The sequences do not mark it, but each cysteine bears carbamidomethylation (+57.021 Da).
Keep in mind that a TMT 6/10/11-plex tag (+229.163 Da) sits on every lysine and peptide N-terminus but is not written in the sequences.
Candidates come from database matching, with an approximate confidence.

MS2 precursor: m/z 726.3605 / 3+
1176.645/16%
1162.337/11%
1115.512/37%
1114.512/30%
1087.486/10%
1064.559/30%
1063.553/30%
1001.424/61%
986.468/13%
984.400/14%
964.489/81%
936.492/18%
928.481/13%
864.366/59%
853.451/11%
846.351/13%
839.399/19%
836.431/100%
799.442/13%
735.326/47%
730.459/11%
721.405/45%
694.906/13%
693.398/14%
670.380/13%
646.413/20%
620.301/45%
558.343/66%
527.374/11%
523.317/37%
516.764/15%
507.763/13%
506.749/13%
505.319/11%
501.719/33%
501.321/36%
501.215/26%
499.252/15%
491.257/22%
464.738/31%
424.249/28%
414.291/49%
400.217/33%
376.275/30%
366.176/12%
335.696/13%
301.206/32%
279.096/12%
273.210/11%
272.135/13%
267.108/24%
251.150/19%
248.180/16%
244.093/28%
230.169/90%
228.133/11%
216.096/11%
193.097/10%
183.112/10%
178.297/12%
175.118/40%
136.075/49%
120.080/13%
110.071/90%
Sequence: ALSGYDQVLHEDETTNR, probability 0.99
PTMs: only the fixed ones | Theoretical neutral mass: 2176.0599 Da | Mass error: -0.1 ppm | Matched intensity: 73% | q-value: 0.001 | Measured neutral mass: 2176.060 Da | Specificity: one end was not made by the enzyme
Peak annotations: y1 at 175.118 | y4 at 491.257 | y5 at 620.301 | y6 at 735.326 | y7 at 864.366 | y8 at 1001.424 | y8++ at 501.215 | y9 at 1114.512 | b1 at 301.206 | b2 at 414.291 | b3 at 501.321 | b4 at 558.343 | b5 at 721.405 | b6 at 836.431 | b7 at 964.489 | b8 at 1063.553 | b9 at 1176.645 | y2-NH3 at 272.135 | y7-H2O at 846.351 | y8-NH3 at 984.400 | a1 at 273.210 | a7 at 936.492 | int. TN at 216.096 | int. QV at 228.133 | int. DQ at 244.093 | int. LH at 251.150 | int. HE at 267.108 | int. YD at 279.096 | Imm-H at 110.071 | Imm-Y at 136.075 | cleaved tag at 230.169 | y8++ iso1 at 501.719 | b8 iso1 at 1064.559 | y9 iso1 at 1115.512

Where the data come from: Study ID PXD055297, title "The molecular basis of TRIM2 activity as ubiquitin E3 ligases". Organisms in this study: Homo sapiens and Mus musculus. Sample details: method: TMT isobaric labelling, high pH reversed-phase fractionation, nanoLC-MS/MS DDA; fraction: fraction 7. The proteins underwent trypsin digestion. MS/MS fragmentation: HCD.